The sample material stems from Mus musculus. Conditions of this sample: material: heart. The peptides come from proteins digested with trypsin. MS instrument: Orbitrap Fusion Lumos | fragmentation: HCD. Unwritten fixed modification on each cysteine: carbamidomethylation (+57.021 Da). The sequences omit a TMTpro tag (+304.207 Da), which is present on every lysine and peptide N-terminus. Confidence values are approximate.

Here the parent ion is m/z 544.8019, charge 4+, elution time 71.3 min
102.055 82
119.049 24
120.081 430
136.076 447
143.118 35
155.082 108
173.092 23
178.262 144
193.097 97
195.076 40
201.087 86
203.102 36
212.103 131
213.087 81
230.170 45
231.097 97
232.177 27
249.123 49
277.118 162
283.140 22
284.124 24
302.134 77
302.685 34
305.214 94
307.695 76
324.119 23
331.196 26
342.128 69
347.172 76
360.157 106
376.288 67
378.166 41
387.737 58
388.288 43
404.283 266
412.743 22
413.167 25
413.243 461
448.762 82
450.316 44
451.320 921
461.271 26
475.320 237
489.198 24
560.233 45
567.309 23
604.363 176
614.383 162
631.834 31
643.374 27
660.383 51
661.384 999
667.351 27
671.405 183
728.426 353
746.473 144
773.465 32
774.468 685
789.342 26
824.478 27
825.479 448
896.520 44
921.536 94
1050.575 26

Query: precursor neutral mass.
It is 2175.178 Da, since (m/z − 1.00728) × 4 gives that value.

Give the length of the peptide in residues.
Residue count: 15.

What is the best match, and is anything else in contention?
VAEGIFETEAPGGYK, probability 0.99

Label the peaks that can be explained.
immonium E (102.055); immonium F (120.081); immonium Y (136.076); internal-PG (155.082); internal-AE-CO (173.092); internal-AE (201.087); internal-ET-CO (203.102); internal-PGG (212.103); internal-ET-H2O (213.087); internal-ET (231.097); internal-FE-CO (249.123); internal-FE (277.118); internal-APGG (283.140); internal-TEA-H2O (284.124); internal-TEA (302.134); cleaved tag (305.214); y2++ (307.695); internal-FET-H2O (360.157); a1+ (376.288); internal-FET (378.166); b1+ (404.283); y5++ (413.243); y6++ (448.762); y1+ (451.320); b2+ (475.320); b3+ (604.363); y2+ (614.383); b4-H2O+ (643.374); b4+ (661.384); y3+ (671.405); y4+ (728.426); a5+ (746.473); b5+ (774.468); y5+ (825.479); y6+ (896.520); b6+ (921.536); b7+ (1050.575)

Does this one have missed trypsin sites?
No, none.

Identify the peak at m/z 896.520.
The annotation at m/z 896.520 is y6+, which stands for the last 6 residues (APGGYK), charge 1+.